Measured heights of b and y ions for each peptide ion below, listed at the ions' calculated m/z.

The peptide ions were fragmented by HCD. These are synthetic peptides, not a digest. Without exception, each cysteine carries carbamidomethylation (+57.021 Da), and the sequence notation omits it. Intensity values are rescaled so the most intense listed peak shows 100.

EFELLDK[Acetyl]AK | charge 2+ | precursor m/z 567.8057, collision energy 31
147.113 6 "y1", 218.150 11 "y2", 277.118 19 "b2",
308.687 4 "y5^2", 365.229 1 "y6^2", 388.255 24 "y3",
406.161 9 "b3", 503.282 80 "y4", 519.245 3 "b4",
616.366 100 "y5", 729.451 60 "y6", 858.493 46 "y7",
1005.562 1 "y8"

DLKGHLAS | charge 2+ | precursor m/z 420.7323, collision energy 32
106.050 8 "y1", 177.087 13 "y2", 229.118 5 "b2",
276.150 21 "b5^2", 306.677 4 "y6^2", 332.692 13 "b6^2",
357.213 6 "b3", 363.219 7 "y7^2", 368.211 4 "b7^2",
414.235 3 "b4", 427.230 3 "y4", 484.251 8 "y5",
551.294 100 "b5", 612.346 19 "y6", 664.378 7 "b6",
725.430 2 "y7"

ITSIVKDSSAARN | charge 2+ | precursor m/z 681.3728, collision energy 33
133.061 5 "y1", 215.139 21 "b2", 289.162 3 "y2",
302.171 22 "b3", 360.199 3 "y3", 415.255 16 "b4",
424.715 16 "y8^2", 431.236 5 "y4", 474.249 20 "y9^2",
514.324 5 "b5", 518.268 9 "y5", 530.791 13 "y10^2",
574.307 57 "y11^2", 605.300 43 "y6", 615.346 8 "b12^2",
624.831 64 "y12^2", 720.327 77 "y7", 757.445 7 "b7",
844.477 2 "b8", 848.422 100 "y8", 947.490 78 "y9",
1060.575 11 "y10", 1147.607 26 "y11", 1248.654 4 "y12"

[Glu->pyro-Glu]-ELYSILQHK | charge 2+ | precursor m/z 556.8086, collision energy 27
147.113 20 "y1", 225.123 6 "b2", 284.172 44 "y2",
319.703 5 "y5^2", 363.219 53 "y6^2", 388.187 29 "b3",
412.230 31 "y3", 444.751 86 "y7^2", 475.219 37 "b4",
501.293 2 "y8^2", 525.314 100 "y4", 588.303 10 "b5",
638.398 29 "y5", 701.387 5 "b6", 725.430 41 "y6",
888.494 6 "y7", 966.504 4 "b8"

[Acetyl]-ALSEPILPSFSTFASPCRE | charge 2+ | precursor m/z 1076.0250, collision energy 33
227.139 26 "b2", 304.162 4 "y2", 314.171 9 "b3",
443.214 17 "b4", 540.266 9 "b5", 561.245 25 "y4",
648.277 17 "y5", 653.350 4 "b6", 693.311 4 "y12^2",
719.314 7 "y6", 749.853 5 "y13^2", 866.383 6 "y7",
967.430 4 "y8", 1054.462 9 "y9", 1201.531 4 "y10",
1288.563 5 "y11", 1385.615 100 "y12", 1498.699 13 "y13",
1708.836 22 "y15"

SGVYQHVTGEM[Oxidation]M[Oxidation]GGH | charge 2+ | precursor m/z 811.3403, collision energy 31
156.077 100 "y1", 213.098 33 "y2", 244.129 77 "b3",
270.120 34 "y3", 407.193 31 "b4", 417.155 17 "y4",
535.251 19 "b5", 544.218 32 "y10^2", 564.190 18 "y5",
608.248 10 "y11^2", 672.310 79 "b6", 689.779 29 "y12^2",
739.314 11 "y13^2", 750.255 32 "y7", 771.378 88 "b7",
851.302 83 "y8", 872.426 37 "b8", 929.448 8 "b9",
950.371 43 "y9", 1058.490 22 "b10", 1087.430 47 "y10",
1205.526 8 "b11", 1215.488 7 "y11", 1352.561 6 "b12",
1378.551 8 "y12", 1466.604 12 "b14"

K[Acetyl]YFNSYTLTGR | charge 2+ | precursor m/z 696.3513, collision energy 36
175.119 9 "y1", 232.140 10 "y2", 333.188 14 "y3",
334.176 28 "b2", 446.272 11 "y4", 481.245 14 "b3",
547.320 19 "y5", 710.383 21 "y6", 797.415 34 "y7",
911.458 50 "y8", 1058.526 100 "y9", 1059.515 15 "b8",
1221.590 26 "y10"

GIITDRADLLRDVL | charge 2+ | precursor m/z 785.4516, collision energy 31
132.102 3 "y1", 171.113 10 "b2", 231.170 3 "y2",
284.197 11 "b3", 478.264 2 "b9^2", 502.298 6 "y4",
535.819 100 "y9^2", 612.857 22 "b11^2", 615.382 9 "y5",
643.857 3 "y11^2", 656.373 7 "b6", 670.370 90 "b12^2",
700.399 3 "y12^2", 719.904 18 "b13^2", 727.410 3 "b7",
728.466 74 "y6", 842.437 64 "b8", 914.531 8 "y8",
955.521 7 "b9", 1068.605 7 "b10"

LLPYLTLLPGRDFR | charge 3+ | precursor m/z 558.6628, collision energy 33
175.119 5 "y1", 227.175 13 "b2", 322.187 100 "y2",
374.198 12 "y6^2", 430.741 4 "y7^2", 487.292 8 "b4",
537.806 35 "y9^2", 594.348 76 "y10^2", 675.880 53 "y11^2",
701.423 1 "b6", 724.406 82 "y12^2", 747.390 7 "y6",
780.948 1 "y13^2", 860.474 1 "y7"

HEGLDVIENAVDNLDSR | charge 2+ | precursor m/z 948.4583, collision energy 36
262.151 100 "y2", 267.109 65 "b2", 324.130 25 "b3",
437.214 13 "b4", 552.241 41 "b5", 604.305 56 "y5",
623.307 14 "y11^2", 651.310 19 "b6", 719.332 9 "y6",
889.437 11 "y8", 1003.480 28 "y9", 1132.523 35 "y10",
1245.607 33 "y11", 1344.675 16 "y12", 1459.702 23 "y13",
1629.808 30 "y15"

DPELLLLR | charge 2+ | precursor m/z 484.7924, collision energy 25
175.119 14 "y1", 213.087 30 "b2", 257.689 2 "y4^2",
288.203 24 "y2", 342.130 76 "b3", 378.753 2 "y6^2",
401.287 55 "y3", 427.279 63 "y7^2", 455.214 36 "b4",
514.371 100 "y4", 568.298 17 "b5", 627.455 58 "y5",
681.382 7 "b6", 756.498 42 "y6", 794.466 2 "b7"

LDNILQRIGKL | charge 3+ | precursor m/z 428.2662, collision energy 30
132.102 9 "y1", 229.118 34 "b2", 260.197 9 "y2",
293.705 1 "y5^2", 317.218 11 "y3", 343.161 42 "b3",
357.735 14 "y6^2", 414.277 40 "y7^2", 430.302 5 "y4",
456.245 5 "b4", 470.819 24 "y8^2", 527.840 39 "y9^2",
576.348 8 "b10^2", 585.354 81 "y10^2", 586.404 17 "y5",
714.462 69 "y6", 827.546 100 "y7", 853.489 7 "b7",
940.630 8 "y8"

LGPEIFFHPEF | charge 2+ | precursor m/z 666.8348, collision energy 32
166.086 7 "y1", 171.113 9 "b2", 268.166 5 "b3",
295.129 5 "y2", 392.182 100 "y3", 397.208 26 "b4",
412.192 2 "y6^2", 510.292 5 "b5", 529.241 37 "y4",
581.782 90 "y9^2", 610.293 7 "y10^2", 676.309 30 "y5",
823.377 97 "y6", 936.461 87 "y7", 941.488 6 "b8",
1065.504 45 "y8", 1162.557 12 "y9", 1219.578 29 "y10"

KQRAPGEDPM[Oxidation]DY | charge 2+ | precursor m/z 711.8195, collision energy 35
182.081 6 "y1", 297.108 5 "y2", 384.212 2 "b7^2",
413.262 6 "b3", 441.725 12 "b8^2", 444.144 5 "y3",
484.299 9 "b4", 490.251 7 "b9^2", 541.196 40 "y4",
563.769 9 "b10^2", 581.352 1 "b5", 621.283 18 "b11^2",
638.373 3 "b6", 656.223 2 "y5", 767.416 12 "b7",
882.443 100 "b8", 939.340 3 "y8", 979.496 2 "b9"